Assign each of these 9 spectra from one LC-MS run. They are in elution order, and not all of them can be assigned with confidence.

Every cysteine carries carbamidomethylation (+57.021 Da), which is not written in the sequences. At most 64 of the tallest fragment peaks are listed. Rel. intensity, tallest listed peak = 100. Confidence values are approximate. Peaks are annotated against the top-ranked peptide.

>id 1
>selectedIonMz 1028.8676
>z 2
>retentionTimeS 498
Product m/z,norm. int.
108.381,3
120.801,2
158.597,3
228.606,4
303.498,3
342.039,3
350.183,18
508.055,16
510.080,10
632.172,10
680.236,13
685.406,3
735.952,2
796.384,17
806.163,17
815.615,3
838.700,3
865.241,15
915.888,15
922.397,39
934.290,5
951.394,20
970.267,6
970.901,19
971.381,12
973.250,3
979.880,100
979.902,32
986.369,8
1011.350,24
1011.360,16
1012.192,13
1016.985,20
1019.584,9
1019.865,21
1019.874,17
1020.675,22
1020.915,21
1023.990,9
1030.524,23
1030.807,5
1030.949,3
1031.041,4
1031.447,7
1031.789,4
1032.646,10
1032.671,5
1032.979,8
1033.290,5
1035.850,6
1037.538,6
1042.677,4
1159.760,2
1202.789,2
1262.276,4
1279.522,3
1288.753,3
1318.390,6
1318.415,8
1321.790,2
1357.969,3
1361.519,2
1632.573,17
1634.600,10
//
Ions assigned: 979.880 precursor-H3PO4^2+, 1019.865 precursor-H2O^2+, 796.384 y8, 1632.573 y15, 865.241 b7, 680.236 b6-H3PO4, 1318.390 b11, 1279.522 y12
Candidate: S(ph)RTGS(ph)ESS(ph)QTGTSTTSSR
Conf.: 25%
Runners-up: S(ph)RT(ph)GSESS(ph)QTGTSTTSSR - 10%; S(ph)RTGS(ph)ES(ph)SQTGTSTTSSR - 10%; S(ph)RTGS(ph)ESSQT(ph)GTSTTSSR - 5%
Too few site-determining ions to place the modification firmly.

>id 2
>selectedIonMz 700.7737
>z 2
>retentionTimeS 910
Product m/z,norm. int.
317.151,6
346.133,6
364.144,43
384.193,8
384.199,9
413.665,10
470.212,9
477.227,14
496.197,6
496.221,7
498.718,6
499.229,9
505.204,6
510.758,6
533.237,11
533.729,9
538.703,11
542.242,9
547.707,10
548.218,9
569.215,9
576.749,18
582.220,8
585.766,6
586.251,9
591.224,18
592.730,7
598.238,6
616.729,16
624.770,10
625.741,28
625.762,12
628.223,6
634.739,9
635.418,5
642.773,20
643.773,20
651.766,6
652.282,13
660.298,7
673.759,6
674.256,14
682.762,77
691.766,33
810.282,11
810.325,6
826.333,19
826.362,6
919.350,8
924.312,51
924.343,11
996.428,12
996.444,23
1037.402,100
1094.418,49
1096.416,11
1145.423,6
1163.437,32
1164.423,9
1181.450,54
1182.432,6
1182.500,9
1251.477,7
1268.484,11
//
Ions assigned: 1037.402 b9, 1181.450 b11, 924.312 b8, 1094.418 b10, 364.144 y4, 691.766 precursor-H2O^2+, 1163.437 b11-H2O, 625.741 b12-H2O^2+, 996.444 b10-H3PO4, 826.333 b8-H3PO4, 591.224 b11^2+, 477.227 y5, 1268.484 b12, 538.703 b10-H2O^2+, 547.707 b10^2+, 413.665 b8-H3PO4^2+, 384.199 b4-H3PO4, 470.212 b9-H3PO4^2+, 634.739 b12^2+, 1164.423 b11-NH3, 542.242 b11-H3PO4^2+, 582.220 b11-H2O^2+, 919.350 y9, 1251.477 b12-NH3, 346.133 y4-H2O, 498.718 b10-H3PO4^2+, 585.766 b12-H3PO4^2+
Candidate: RSAS(ph)PDDDLGSSN
Conf.: 85%
Runners-up: RS(ph)ASPDDDLGSSN - 15%
Too few site-determining ions to place the modification firmly.
Formula: C50H82N17O28P | Monoisotopic mass: 1399.5253 Da | Mass error: +5.4 ppm | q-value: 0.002 | Termini: one end was not made by the enzyme

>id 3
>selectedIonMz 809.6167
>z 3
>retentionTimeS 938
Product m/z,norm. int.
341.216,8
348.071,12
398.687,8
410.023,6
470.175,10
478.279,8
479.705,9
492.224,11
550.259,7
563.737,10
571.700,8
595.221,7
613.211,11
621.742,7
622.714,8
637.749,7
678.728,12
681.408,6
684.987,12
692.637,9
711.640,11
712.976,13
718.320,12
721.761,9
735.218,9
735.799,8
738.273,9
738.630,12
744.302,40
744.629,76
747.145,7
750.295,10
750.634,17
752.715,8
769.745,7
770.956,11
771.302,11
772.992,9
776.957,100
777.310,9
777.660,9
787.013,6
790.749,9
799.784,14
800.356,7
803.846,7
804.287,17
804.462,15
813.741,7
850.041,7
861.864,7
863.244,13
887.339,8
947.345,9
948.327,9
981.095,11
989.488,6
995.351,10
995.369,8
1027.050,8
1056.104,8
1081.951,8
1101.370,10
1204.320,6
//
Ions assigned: 776.957 precursor-H3PO4^3+, 479.705 y8^2+, 721.761 y12^2+, 735.218 b13^2+, 341.216 y3, 887.339 b9-H3PO4, 478.279 y4
Candidate: GRGPS(ph)PEGS(ph)S(ph)STESS(ph)PEHPPK
Conf.: 15%
Runners-up: GRGPS(ph)PEGS(ph)SS(ph)TESS(ph)PEHPPK - 15%; GRGPS(ph)PEGS(ph)S(ph)STES(ph)SPEHPPK - 5%; GRGPS(ph)PEGS(ph)SST(ph)ESS(ph)PEHPPK - 5%
Too few site-determining ions to place the modification firmly.

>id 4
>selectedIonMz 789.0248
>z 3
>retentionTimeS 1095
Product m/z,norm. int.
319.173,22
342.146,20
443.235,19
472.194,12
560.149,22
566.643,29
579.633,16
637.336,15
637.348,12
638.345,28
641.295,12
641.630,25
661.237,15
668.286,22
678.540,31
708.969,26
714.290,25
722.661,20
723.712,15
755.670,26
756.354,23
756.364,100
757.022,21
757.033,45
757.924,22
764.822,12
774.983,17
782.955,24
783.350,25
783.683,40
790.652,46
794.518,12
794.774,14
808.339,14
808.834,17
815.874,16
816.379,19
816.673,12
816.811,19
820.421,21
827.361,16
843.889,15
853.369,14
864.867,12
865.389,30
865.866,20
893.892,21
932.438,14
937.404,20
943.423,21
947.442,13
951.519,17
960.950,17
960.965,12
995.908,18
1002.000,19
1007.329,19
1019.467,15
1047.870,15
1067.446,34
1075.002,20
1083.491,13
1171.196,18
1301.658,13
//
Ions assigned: none made
Candidate: unknown

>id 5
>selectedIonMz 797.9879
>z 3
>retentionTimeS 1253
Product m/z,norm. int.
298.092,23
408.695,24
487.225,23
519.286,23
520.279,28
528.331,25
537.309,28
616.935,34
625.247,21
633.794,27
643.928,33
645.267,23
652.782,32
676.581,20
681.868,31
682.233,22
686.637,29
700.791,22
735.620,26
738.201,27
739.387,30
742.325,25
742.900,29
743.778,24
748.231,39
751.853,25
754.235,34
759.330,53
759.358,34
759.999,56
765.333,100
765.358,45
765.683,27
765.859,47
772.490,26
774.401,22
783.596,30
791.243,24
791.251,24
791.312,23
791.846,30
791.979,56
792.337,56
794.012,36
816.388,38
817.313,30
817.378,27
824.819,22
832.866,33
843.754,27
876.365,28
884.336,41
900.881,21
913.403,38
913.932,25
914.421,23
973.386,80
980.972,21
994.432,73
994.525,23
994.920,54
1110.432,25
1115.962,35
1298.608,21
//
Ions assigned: 765.333 precursor-H3PO4^3+, 792.337 precursor-NH3^3+, 765.859 y12^2+ iso1, 765.358 y12^2+, 748.231 b7, 681.868 y11^2+, 528.331 y4, 519.286 y8^2+
Candidate: DSSS(ph)PGHDS(ph)PLDSKIT(ph)PQKR
Conf.: 15%
Runners-up: DSSS(ph)PGHDS(ph)PLDS(ph)KITPQKR - 10%
Too few site-determining ions to place the modification firmly.

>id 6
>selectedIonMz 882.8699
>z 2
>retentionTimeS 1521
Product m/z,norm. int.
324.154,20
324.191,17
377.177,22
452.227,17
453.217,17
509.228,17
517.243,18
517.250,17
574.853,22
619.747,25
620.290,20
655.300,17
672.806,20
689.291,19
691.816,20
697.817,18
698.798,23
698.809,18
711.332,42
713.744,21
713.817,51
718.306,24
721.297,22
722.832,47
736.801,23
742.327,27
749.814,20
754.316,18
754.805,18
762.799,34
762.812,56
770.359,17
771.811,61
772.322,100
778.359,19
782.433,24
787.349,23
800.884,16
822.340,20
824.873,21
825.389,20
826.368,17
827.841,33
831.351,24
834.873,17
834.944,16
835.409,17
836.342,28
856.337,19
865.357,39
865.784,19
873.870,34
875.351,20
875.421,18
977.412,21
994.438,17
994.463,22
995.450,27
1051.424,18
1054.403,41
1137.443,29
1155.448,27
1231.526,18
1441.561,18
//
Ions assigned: 771.811 b15^2+, 762.812 b15-H2O^2+, 722.832 b15-H3PO4^2+, 711.332 y7, 1054.403 b10, 873.870 precursor-H2O^2+, 1137.443 b11-H2O, 836.342 b16-H2O^2+, 1155.448 b11, 619.747 b12-H2O^2+, 377.177 QTF internal, 721.297 b14^2+, 977.412 y10-NH3, 324.154 y3, 1441.561 b14, 509.228 y5, 517.250 b5, 770.359 b8-H3PO4, 994.438 y10
Candidate: RAGMTSS(ph)PDATTGQTFG
Conf.: 80%
Runners-up: RAGMTS(ph)SPDATTGQTFG - 15%
Too few site-determining ions to place the modification firmly.

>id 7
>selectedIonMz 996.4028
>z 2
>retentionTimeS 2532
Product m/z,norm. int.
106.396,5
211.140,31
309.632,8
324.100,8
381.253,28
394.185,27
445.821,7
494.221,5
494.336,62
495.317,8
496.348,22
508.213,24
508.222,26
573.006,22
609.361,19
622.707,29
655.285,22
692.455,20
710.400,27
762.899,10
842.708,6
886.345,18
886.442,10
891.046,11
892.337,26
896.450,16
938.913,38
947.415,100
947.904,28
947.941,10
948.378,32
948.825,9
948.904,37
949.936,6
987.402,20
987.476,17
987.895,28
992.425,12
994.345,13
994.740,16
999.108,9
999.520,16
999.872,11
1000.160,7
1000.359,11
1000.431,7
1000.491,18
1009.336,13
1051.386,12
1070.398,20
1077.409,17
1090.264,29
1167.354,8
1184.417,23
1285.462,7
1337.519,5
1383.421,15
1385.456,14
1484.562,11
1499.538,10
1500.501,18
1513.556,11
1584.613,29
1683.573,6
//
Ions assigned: 947.415 precursor-H3PO4^2+, 494.336 b5, 211.140 b2, 1584.613 y14-H3PO4, 381.253 b4, 987.895 precursor-NH3^2+, 710.400 b7, 508.222 y4, 1184.417 y10-H3PO4, 655.285 y5, 987.402 precursor-H2O^2+, 609.361 b6, 1383.421 y11, 992.425 b9, 1000.359 y8, 1513.556 y13-H3PO4, 1484.562 b13, 1167.354 y9, 1285.462 y11-H3PO4, 1337.519 b12
Candidate: PLVALDTDS(ph)DDDFDMSR
Conf.: 99%
Formula: C79H123N20O36PS | Monoisotopic mass: 1990.7867 Da | Mass error: +2.2 ppm | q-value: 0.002

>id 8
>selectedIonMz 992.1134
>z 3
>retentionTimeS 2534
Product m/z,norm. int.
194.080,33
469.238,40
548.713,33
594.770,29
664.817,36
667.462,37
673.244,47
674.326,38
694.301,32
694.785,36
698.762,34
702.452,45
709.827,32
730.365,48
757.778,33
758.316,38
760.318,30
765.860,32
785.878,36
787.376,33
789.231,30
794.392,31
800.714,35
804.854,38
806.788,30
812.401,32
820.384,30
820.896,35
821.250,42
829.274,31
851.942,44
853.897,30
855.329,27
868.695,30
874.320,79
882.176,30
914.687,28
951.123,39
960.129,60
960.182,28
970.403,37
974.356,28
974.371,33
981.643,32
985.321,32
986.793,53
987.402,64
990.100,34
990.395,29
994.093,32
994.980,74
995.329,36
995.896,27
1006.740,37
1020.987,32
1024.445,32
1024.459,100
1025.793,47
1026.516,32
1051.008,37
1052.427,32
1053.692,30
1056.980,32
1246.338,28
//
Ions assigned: 874.320 y7, 987.402 y8, 730.365 b12^2+, 673.244 y5, 758.316 y13^2+, 1051.008 b18^2+, 785.878 b13-NH3^2+, 664.817 b11-H2O^2+, 765.860 y14-H3PO4^2+, 794.392 b13^2+
Candidate: IRQEDENFNSLLQN(deam)GDILNSS(ph)TEEK
Conf.: 30%
Runners-up: FCDYCKCWIADNRPSVEFHERGK - 5%

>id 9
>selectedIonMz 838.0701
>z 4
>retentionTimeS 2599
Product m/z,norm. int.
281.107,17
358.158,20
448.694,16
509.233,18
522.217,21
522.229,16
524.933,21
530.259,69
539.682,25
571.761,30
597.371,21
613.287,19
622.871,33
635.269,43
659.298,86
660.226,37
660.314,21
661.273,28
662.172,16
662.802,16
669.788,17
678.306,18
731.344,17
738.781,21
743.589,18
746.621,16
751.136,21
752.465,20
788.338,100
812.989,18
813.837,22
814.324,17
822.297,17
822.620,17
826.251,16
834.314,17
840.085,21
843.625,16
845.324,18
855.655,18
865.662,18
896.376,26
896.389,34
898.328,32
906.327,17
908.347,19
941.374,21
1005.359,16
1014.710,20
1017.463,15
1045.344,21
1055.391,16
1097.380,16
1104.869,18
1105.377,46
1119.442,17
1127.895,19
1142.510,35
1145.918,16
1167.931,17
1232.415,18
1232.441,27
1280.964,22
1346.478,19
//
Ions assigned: none made
Candidate: none found

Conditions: The sample material stems from Homo sapiens. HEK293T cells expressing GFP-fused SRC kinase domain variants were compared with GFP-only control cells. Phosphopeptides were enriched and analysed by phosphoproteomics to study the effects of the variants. Conditions of this sample: strain: HEK293T; material: cell lysate; extract: TiO2 phosphopeptide enrichment; genotype: GFP only (control). Proteolysis: trypsin.